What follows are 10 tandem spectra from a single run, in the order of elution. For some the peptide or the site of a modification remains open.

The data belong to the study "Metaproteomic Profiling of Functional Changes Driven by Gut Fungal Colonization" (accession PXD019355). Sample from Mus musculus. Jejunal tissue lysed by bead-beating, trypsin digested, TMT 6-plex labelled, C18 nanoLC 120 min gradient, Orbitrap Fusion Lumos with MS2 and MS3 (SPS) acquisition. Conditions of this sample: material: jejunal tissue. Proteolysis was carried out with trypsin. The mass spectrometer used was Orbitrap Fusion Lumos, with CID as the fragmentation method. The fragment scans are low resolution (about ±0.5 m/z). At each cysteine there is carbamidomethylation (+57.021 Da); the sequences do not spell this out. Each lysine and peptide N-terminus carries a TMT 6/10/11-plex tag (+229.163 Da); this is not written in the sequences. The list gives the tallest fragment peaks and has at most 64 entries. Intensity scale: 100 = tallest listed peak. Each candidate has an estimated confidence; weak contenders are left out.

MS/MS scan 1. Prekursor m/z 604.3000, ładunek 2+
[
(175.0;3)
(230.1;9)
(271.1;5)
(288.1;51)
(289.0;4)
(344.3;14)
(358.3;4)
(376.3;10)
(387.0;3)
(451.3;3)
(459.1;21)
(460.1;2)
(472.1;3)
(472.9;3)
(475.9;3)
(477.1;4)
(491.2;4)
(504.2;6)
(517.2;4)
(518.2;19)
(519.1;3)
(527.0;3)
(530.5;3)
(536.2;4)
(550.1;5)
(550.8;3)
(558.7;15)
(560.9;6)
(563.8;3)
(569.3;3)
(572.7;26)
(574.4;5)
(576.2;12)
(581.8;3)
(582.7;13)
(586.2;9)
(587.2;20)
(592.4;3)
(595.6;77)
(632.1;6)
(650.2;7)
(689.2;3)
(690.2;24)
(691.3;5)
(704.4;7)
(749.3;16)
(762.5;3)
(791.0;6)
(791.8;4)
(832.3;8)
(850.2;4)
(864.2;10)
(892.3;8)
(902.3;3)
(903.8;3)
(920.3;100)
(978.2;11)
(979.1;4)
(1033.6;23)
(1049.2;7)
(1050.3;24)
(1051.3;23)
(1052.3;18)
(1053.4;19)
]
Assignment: NCGETELR (0.99)
Annotated peaks:
b6 920.3
p-H2O 2+ 595.6
y2 288.1
b4 690.2
b7 1033.6
y4 518.2
b1 344.3
y7 864.2
a6 892.3
y6 704.4
b2 504.2
b4 M+1 691.3
y2-NH3 271.1
y1 175.0
b6-H2O 902.3
y4 M+1 519.1

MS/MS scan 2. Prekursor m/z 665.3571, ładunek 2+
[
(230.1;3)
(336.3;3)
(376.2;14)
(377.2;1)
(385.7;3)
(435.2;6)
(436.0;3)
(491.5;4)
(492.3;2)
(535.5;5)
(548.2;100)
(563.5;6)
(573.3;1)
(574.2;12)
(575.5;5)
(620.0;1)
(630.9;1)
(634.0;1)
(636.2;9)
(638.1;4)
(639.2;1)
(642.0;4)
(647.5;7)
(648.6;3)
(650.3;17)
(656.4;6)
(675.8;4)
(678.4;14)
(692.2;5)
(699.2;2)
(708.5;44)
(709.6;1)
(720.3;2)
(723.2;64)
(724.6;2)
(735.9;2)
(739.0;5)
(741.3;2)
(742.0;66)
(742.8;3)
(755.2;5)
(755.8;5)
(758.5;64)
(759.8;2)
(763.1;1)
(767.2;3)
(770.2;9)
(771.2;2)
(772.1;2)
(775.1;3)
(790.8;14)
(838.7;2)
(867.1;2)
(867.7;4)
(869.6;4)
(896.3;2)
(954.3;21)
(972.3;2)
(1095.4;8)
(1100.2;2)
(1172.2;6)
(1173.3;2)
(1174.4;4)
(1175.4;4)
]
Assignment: GFEEFDK (0.60); alternatively another sequence or form (0.40)
Annotated peaks:
b6 954.3
y1 376.2
p-H2O 2+ 656.4
b4 692.2
y3 638.1
y4 767.2
y1 M+1 377.2
y3 M+1 639.2

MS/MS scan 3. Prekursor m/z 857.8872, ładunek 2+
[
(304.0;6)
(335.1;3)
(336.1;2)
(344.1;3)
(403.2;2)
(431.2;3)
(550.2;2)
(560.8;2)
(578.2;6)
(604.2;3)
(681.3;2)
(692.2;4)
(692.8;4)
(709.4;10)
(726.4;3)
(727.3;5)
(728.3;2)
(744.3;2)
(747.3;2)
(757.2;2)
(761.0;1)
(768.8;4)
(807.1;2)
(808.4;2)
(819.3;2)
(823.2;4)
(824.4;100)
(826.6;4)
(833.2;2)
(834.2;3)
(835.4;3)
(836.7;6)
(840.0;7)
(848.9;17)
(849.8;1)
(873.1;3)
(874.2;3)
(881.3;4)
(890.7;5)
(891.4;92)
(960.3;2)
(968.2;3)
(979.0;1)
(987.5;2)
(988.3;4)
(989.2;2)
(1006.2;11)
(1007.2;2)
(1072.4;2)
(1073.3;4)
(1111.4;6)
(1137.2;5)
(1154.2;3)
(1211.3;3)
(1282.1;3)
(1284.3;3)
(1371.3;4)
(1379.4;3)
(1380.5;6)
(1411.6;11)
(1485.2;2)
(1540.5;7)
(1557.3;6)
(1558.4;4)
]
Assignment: NSFMN(+0.98)GSWGAEER (0.99)
Annotated peaks:
b5 824.4
y8 891.4
p-H2O 2+ 848.9
y9 1006.2
b11 1411.6
b4 709.4
b12 1540.5
b3 578.2
y2 304.0
b6 881.3
b4-NH3 692.2
y9-H2O 988.3
b7 968.2
b2 431.2
y8-NH3 874.2
y11 1284.3
b9 1211.3
y7 834.2
b1 344.1
a4 681.3
b5-NH3 807.1
a3 550.2
y9 M+1 1007.2

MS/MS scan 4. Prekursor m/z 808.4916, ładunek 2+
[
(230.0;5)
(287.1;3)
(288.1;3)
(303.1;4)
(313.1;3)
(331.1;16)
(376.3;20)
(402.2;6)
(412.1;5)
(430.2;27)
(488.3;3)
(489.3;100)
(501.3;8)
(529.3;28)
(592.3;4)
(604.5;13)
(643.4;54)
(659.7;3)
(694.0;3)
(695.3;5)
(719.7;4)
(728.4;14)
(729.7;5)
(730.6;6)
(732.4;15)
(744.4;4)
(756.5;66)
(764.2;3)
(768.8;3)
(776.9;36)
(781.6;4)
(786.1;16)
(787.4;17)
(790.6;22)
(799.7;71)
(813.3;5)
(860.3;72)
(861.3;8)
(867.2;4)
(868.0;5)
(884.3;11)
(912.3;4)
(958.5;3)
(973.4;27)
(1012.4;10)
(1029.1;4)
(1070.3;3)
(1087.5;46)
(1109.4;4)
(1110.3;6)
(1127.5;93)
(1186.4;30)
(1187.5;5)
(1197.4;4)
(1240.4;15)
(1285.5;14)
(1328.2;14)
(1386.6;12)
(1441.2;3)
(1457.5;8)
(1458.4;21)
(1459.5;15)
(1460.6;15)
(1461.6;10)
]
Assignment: TVVNIGAQDLK (0.99)
Annotated peaks:
y2 489.3
b9 1127.5
y6 860.3
p-H2O 2+ 799.7
b5 756.5
b4 643.4
y8 1087.5
y9 1186.4
b3 529.3
y7 973.4
b2 430.2
y1 376.3
b1 331.1
y4 732.4
b10 1240.4
y10 1285.5
a5 728.4
y3 604.5
b7 884.3
b8 1012.4
y6 M+1 861.3
a3 501.3
b6 813.3
y9 M+1 1187.5
b2-H2O 412.1
a1 303.1

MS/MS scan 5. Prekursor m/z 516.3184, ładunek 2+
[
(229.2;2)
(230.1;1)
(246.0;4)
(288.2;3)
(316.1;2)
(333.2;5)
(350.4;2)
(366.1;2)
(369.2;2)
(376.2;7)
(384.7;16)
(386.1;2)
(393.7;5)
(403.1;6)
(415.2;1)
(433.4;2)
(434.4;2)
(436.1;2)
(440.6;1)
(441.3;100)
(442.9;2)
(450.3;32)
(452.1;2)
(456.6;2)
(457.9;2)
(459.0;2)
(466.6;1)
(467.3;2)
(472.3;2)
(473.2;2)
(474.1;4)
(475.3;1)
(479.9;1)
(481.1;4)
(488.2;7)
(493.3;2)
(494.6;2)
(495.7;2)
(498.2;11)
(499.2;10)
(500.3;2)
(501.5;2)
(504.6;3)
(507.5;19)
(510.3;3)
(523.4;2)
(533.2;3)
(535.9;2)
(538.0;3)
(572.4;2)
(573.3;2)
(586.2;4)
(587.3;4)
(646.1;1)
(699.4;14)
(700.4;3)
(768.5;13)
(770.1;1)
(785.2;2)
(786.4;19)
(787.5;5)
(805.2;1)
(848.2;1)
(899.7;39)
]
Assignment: GVISLSLN (0.99)
Annotated peaks:
b7 899.7
p-H2O 2+ 507.5
b6 786.4
b5 699.4
b6-H2O 768.5
b3 499.2
y3 333.2
b6 M+1 787.5
b4 586.2
y2 246.0
y5 533.2
b5 M+1 700.4
y3-NH3 316.1
b3 M+1 500.3

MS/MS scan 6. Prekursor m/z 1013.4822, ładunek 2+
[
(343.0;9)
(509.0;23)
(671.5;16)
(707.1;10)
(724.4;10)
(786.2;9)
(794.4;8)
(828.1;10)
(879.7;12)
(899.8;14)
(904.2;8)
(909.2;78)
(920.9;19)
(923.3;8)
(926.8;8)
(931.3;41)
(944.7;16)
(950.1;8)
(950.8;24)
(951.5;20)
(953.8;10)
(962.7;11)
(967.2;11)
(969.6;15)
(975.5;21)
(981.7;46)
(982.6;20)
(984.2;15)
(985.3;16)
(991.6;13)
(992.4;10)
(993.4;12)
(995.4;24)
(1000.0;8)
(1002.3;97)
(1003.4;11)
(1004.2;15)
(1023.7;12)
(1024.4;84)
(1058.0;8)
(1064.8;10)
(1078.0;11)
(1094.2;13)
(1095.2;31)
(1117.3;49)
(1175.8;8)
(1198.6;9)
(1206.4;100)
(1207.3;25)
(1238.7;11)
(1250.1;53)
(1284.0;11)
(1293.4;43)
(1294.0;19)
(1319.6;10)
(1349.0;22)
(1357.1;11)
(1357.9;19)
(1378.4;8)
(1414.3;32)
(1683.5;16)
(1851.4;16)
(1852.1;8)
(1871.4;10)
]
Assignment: LGCFSDDAPWSGTLDR (0.99)
Annotated peaks:
y9 1002.3
b7 1024.4
b6 909.2
y10 1117.3
y8 931.3
b8 1095.2
y9-NH3 985.3
y15 1683.5
b15 1851.4
y9-H2O 984.2
p-H2O 2+ 1004.2
y9 M+1 1003.4
b4 707.1
y12 1319.6
b1 343.0
b5 794.4
b10 1378.4

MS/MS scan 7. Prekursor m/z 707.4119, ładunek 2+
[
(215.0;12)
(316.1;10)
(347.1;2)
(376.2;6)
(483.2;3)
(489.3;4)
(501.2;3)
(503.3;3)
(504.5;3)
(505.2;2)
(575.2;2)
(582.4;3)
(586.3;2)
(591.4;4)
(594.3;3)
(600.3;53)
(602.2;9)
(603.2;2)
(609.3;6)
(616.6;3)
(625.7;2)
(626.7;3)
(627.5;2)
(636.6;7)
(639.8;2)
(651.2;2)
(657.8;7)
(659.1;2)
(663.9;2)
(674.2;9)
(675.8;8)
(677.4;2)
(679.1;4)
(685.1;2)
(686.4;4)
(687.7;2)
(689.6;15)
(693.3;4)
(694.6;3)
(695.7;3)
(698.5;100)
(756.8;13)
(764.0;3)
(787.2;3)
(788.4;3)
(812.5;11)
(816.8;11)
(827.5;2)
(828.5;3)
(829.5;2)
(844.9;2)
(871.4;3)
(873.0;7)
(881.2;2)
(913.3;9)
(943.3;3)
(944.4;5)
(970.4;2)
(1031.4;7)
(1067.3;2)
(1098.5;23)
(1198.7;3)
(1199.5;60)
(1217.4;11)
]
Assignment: VLEQLTGQTPV (0.95)
Annotated peaks:
p-H2O 2+ 698.5
b9 1199.5
b8 1098.5
y2 215.0
b5 812.5
y3 316.1
y6 602.2
b6 913.3
y5-H2O 483.2
y5 501.2
y6 M+1 603.2
b7 970.4

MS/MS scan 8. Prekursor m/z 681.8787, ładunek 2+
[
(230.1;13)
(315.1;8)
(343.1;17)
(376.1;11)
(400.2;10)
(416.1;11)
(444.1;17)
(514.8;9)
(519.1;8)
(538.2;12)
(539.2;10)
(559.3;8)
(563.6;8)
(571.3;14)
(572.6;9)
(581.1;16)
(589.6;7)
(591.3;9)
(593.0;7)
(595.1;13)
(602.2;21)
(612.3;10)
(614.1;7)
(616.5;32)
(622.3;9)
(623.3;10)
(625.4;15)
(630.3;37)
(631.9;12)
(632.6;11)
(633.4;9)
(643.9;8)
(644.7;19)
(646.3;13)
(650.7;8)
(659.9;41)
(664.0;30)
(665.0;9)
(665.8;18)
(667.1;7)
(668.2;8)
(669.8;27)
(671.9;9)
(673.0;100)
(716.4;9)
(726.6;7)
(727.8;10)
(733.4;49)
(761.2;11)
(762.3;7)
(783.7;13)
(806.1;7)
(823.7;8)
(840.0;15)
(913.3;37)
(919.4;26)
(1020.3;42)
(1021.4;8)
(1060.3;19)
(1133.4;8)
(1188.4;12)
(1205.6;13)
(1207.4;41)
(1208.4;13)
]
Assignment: LTWPWFQR (0.99)
Annotated peaks:
p-H2O 2+ 673.0
y5 733.4
y7 1020.3
b3 630.3
b5 913.3
y6 919.4
a3 602.2
b6 1060.3
b1 343.1
b2 444.1
b7 1188.4
a2 416.1
b3-H2O 612.3
y7 M+1 1021.4
a1 315.1

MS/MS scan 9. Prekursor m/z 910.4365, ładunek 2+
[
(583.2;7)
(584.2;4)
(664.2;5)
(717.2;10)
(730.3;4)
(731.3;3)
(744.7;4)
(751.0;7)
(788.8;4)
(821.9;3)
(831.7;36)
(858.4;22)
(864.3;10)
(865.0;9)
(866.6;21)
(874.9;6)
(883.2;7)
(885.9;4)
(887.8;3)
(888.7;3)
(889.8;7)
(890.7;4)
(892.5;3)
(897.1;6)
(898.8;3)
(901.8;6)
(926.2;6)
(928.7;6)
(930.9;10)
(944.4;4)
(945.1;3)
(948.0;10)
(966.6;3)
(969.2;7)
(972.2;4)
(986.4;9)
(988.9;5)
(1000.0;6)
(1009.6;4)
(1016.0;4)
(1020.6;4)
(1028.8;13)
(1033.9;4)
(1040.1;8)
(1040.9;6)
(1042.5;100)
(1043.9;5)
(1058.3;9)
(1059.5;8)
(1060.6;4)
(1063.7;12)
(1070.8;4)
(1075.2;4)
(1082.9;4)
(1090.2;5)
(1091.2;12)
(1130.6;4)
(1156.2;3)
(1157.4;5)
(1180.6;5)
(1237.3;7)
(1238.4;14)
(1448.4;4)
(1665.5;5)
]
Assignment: WFTPEAEFPLCGH (0.35); alternatively another sequence or form (0.65)
Annotated peaks:
y5 583.2
b3 664.2
y6 730.3

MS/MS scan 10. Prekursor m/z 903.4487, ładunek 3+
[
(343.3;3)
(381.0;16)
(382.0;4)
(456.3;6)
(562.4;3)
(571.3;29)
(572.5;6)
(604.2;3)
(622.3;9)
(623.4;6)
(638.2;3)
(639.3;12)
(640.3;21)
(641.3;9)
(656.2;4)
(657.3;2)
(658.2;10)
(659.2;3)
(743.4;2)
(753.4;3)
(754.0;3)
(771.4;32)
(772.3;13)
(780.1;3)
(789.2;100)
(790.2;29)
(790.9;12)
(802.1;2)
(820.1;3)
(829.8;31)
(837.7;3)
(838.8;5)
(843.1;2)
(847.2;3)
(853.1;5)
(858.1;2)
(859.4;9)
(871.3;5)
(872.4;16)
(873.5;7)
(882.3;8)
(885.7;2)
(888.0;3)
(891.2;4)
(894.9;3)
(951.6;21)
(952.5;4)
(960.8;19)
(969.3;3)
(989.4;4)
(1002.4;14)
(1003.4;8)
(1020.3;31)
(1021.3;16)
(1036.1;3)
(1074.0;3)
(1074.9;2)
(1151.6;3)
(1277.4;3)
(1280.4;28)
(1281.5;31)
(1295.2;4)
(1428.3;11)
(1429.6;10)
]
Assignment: LLDSLEPPGEPGPSTSIPENDTVD (0.90)
Annotated peaks:
y7 789.2
b5 771.4
b3 571.3
y7 M+1 790.2
b10 1280.4
b4-H2O 640.3
b17-H2O 2+ 951.6
b17 2+ 960.8
a6 872.4
b5 M+1 772.3
y14 1428.3
b4 658.2
b4-H2O M+1 641.3
b6-H2O 882.3
b3 M+1 572.5
b2 456.3
y9 989.4
b4 M+1 659.2
b5-H2O 753.4
b9 1151.6
b16-H2O 2+ 894.9
b1 343.3
a5 743.4